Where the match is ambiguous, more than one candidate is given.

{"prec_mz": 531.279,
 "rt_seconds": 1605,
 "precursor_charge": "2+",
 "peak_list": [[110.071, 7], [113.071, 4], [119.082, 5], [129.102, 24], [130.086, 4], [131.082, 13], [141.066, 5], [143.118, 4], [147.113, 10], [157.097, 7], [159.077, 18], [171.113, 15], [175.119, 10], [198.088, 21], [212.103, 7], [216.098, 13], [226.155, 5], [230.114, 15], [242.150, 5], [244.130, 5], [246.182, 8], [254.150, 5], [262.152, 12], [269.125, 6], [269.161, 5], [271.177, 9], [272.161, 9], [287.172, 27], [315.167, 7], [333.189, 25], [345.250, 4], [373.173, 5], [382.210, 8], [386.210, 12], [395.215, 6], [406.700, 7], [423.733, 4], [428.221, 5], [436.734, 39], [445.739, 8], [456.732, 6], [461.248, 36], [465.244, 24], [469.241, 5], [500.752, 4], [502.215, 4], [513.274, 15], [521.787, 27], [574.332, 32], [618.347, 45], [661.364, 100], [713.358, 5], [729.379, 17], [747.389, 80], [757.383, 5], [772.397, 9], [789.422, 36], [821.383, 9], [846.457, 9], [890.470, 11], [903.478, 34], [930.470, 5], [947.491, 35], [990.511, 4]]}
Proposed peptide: ASGVEGTDVVK
Chance of being right: 99%
Elemental formula: C44H76N12O18
Explained intensity: 38%
Bond coverage: 8 of 10
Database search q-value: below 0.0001
Order taken from the database: G6-D8
Fragment matches:
y7	747.389
y6	618.347
y9	903.478
a4	287.172
y1-18	129.102
b3-18	198.088
b2	159.077
y7-18	729.379
a2	131.082
b3	216.098
y1	147.113
y8	846.457
y5-18(2+)	272.161
y2	246.182
b4	315.167
internal-SGV	244.130
b2-18	141.066
internal-SGVE	373.173
y3	345.250
y8(2+)	423.733
y1-17	130.086
y10	990.511
Apparently also in the isolation window: LGTQSLQASR, charge 2, m/z 530.79; its peaks: b2 171.113, y1 175.119, y2 262.152, y3 333.189, y4 461.248, y5 574.332, y6 661.364, y7 789.422, y8 890.470, y9 947.491

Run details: Organism of origin: Cricetulus griseus. The sample: strain: CHO-K1GS (non-antibody producing); material: cell pellet; medium: CD FortiCHO with 4 mM L-glutamine; treatment: cycloheximide before harvest; dose: 100 µg/ml for 5 min; time: 96 h (exponential phase). Cleavage enzyme: trypsin. Fragmentation: HCD; instrument: Orbitrap Eclipse.